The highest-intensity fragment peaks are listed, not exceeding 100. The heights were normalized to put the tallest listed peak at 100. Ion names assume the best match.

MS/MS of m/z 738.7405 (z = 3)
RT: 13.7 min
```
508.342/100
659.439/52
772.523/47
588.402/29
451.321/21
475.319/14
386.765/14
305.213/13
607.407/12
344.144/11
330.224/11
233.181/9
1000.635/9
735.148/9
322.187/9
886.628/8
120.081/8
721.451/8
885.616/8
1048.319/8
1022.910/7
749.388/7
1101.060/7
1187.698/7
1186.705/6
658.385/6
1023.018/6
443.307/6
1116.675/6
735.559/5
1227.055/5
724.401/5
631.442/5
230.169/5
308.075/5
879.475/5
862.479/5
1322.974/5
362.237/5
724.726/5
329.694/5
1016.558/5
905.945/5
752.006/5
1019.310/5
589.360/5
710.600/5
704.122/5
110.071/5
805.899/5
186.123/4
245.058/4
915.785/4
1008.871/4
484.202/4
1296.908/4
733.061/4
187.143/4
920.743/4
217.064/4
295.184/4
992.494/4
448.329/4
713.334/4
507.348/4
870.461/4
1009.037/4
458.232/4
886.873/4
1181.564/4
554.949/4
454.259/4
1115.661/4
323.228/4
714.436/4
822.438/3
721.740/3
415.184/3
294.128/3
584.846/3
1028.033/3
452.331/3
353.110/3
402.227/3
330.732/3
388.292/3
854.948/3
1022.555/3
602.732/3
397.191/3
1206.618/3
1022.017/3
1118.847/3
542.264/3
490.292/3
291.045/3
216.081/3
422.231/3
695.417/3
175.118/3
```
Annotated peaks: cleaved tag = 305.213, int C[Carbamidomethyl]M[Oxidation] = 308.075, int LDD = 344.144, b1+ = 362.237, int LDDA = 415.184, y1+ = 451.321, b2+ = 475.319, y2+ = 508.342, b3+ = 588.402, y3+ = 607.407, a4+ = 631.442, b4+ = 659.439, y10-NH3++ = 713.334, y4+ = 721.451, parent-NH3+++ = 733.061, b5+ = 772.523, y13++ = 870.461, b6+ = 885.616, b7+ = 1000.635, b8+ = 1115.661, b9+ = 1186.705, b9+ M+1 = 1187.698
Proposed peptide: [TMTpro]-GIIAILDDAC[Carbamidomethyl]M[Oxidation]NVGK[TMTpro], 0.99
Modified residues: a TMTpro tag on the N-terminus, carbamidomethylation on C10, oxidation on M11 and a TMTpro tag on K15
Calculated monoisotopic mass: 2213.2045 Da
Matched intensity: 50%
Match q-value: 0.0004
From protein: Unconventional myosin-Id (MYO1D, O94832)
Observed mass: 2213.200 Da

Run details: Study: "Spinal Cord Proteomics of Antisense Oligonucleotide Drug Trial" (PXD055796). The sample material stems from Homo sapiens. Sample details: run type: fraction series; material: spinal cord tissue; extract: high-pH reversed-phase peptide fraction; fraction: 05. Proteolysis was carried out with trypsin. Precursors were fragmented using HCD; instrument: Orbitrap Astral.